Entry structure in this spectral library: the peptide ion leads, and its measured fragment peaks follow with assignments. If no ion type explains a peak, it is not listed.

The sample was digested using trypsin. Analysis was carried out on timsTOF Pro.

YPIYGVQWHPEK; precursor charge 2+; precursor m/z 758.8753
- 233.125 ... 12 = a2
- 261.120 ... 19 = b2
- 373.202 ... 80 = y3
- 374.201 ... 50 = b3
- 452.196 ... 8 = QWH internal
- 492.246 ... 13 = y4-H2O
- 509.269 ... 33 = a4
- 510.266 ... 42 = y4
- 537.266 ... 21 = b4
- 572.268 ... 8 = y9 2+
- 628.821 ... 14 = y10 2+
- 629.320 ... 19 = y10 2+ iso1
- 677.343 ... 100 = y11 2+
- 685.827 ... 9 = b11 2+
- 696.336 ... 13 = y5
- 750.370 ... 11 = precursor-NH3 2+
- 806.384 ... 8 = y6-H2O
- 821.405 ... 16 = b7
- 824.392 ... 20 = y6
- 923.467 ... 21 = y7
- 980.480 ... 58 = y8
- 1116.545 ... 17 = a9
- 1143.537 ... 32 = y9
- 1144.558 ... 52 = b9
- 1145.556 ... 55 = b9 iso1
- 1256.616 ... 9 = y10
Estimated probability: 0.99

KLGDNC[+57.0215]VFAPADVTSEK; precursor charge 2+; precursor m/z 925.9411
- 363.183 ... 29 = y3
- 464.228 ... 24 = y4
- 563.299 ... 24 = y5
- 661.288 ... 20 = y6-NH3
- 688.291 ... 14 = b6
- 749.361 ... 11 = y7
- 787.364 ... 75 = b7
- 828.401 ... 15 = y8-H2O
- 846.410 ... 100 = y8
- 916.943 ... 42 = precursor-H2O 2+
- 917.418 ... 39 = b8-NH3
- 934.432 ... 48 = b8
- 1005.473 ... 47 = b9
- 1006.478 ... 51 = b9 iso1
- 1064.523 ... 39 = y10
- 1065.519 ... 42 = y10 iso1
- 1173.555 ... 13 = b11
Estimated probability: 0.99